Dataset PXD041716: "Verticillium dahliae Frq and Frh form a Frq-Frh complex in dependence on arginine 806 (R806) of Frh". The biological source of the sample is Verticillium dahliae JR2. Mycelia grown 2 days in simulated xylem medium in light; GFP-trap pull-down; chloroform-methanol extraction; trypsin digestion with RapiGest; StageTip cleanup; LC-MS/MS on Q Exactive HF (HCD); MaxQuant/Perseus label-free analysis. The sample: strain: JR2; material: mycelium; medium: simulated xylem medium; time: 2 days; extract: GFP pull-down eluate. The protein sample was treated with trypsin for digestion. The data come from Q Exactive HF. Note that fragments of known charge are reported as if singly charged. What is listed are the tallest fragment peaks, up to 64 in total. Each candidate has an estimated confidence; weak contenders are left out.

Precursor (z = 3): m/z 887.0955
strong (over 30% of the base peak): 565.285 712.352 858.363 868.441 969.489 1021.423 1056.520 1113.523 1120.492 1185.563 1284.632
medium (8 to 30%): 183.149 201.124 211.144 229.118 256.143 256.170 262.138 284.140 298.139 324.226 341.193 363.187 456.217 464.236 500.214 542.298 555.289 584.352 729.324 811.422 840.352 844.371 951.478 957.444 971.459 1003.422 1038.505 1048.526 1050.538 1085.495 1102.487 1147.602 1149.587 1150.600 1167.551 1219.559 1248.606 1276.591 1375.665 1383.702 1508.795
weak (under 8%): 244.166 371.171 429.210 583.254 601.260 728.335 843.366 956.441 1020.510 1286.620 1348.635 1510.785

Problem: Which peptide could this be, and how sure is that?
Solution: AAIPWSETGAEYVVESTGVFTTTDK
Posterior probability: 99%

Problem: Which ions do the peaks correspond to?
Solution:
m/z 183.149: internal IP-28
m/z 201.124: internal VE-28
m/z 211.144: internal IP
m/z 229.118: internal VE
m/z 256.143: internal PW-28
m/z 262.138: y2
m/z 284.140: internal PW
m/z 363.187: y3
m/z 371.171: internal PWS
m/z 464.236: y4
m/z 500.214: internal PWSE
m/z 565.285: y5
m/z 601.260: internal PWSET
m/z 712.352: y6
m/z 811.422: y7
m/z 868.441: y8
m/z 951.478: y9-18
m/z 969.489: y9
m/z 1038.505: y10-18
m/z 1056.520: y10
m/z 1113.523: b11
m/z 1167.551: y11-18
m/z 1185.563: y11
m/z 1276.591: b12
m/z 1284.632: y12
m/z 1375.665: b13
m/z 1383.702: y13

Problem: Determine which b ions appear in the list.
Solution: b11, b12 and b13.